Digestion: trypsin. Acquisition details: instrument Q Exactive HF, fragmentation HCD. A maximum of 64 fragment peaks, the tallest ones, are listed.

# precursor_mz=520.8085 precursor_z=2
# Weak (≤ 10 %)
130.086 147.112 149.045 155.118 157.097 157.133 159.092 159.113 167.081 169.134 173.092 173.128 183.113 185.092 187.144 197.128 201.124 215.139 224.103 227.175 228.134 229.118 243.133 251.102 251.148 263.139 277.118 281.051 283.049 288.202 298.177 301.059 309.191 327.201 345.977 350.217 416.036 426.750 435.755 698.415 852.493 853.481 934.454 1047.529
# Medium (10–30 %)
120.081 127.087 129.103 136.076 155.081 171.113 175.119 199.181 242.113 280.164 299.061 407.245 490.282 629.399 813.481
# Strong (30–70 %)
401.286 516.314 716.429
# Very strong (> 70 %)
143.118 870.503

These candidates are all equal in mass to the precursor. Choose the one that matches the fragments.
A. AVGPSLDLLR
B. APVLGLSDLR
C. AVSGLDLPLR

A.

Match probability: 99%
Peak assignments:
175.12	y1
288.20	y2
401.29	y3
516.31	y4
629.40	y5
716.43	y6
813.48	y7
407.25	y7 2+
870.50	y8
435.76	y8 2+
171.11	b2
228.13	b3
698.42	y6-H2O
852.49	y8-H2O
853.48	y8-NH3
426.75	y8-H2O 2+
143.12	a2
127.09	int. GP-CO
129.10	int. VG-CO
155.08	int. GP
157.10	int. VG
167.08	int. PS-H2O
173.13	int. SL-CO
183.11	int. SL-H2O
185.09	int. PS
199.18	int. LL-CO
201.12	int. SL
224.10	int. GPS-H2O
227.18	int. LL
229.12	int. LD
242.11	int. GPS
280.16	int. PSL-H2O
298.18	int. PSL